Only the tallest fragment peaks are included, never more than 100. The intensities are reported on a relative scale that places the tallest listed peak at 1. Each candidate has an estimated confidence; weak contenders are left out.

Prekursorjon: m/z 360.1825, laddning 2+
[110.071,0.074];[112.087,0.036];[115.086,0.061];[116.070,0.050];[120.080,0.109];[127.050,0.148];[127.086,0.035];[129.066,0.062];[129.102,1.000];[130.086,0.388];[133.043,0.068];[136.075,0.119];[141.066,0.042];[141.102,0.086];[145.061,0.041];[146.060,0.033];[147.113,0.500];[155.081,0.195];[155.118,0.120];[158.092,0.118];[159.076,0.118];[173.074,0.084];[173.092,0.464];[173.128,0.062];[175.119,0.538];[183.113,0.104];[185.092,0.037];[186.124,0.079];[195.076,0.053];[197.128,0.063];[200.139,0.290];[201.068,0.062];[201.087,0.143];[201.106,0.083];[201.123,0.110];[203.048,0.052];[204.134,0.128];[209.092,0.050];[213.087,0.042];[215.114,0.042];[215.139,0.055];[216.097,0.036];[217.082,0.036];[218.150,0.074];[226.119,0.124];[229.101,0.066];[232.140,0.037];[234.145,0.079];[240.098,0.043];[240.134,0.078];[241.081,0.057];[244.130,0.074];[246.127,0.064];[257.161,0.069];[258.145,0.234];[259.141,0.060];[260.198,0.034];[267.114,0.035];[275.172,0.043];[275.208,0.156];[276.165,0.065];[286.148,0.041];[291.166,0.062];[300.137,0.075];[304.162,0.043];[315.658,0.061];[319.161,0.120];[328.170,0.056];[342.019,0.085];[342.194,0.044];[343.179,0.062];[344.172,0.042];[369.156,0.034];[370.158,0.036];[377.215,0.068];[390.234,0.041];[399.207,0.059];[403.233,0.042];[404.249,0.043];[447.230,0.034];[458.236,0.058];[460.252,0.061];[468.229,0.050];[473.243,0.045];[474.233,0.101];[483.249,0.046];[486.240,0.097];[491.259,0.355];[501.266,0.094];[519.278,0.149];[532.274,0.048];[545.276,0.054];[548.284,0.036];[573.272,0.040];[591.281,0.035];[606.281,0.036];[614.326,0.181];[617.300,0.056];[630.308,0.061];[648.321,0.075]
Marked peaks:
mz,ion
147.11,y1 +K
234.15,y2 +S
291.17,y3 +G
404.25,y4 +L
519.28,y5 +D
648.32,y6 +E
201.09,b2 +AE
129.10,y1-H2O
130.09,y1-NH3
501.27,y5-H2O
630.31,y6-H2O
315.66,y6-H2O(2+)
173.09,a2
240.13,int(LGS-H2O)
258.15,int(LGS)
Hits:
1. AEDLGSK: high, 95%
Elemental formula: C29H50N8O13; Theoretical neutral mass: 718.3497 Da; Precursor mass error: +1.0 ppm; Bond coverage: 6 of 6; Protein: Focadhesin (FOCAD, Q5VW36); Position in protein: 1248-1254

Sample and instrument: Sample species: Homo sapiens. Proteolytic enzyme: trypsin. Precursors were fragmented using HCD; instrument: Orbitrap Fusion Lumos.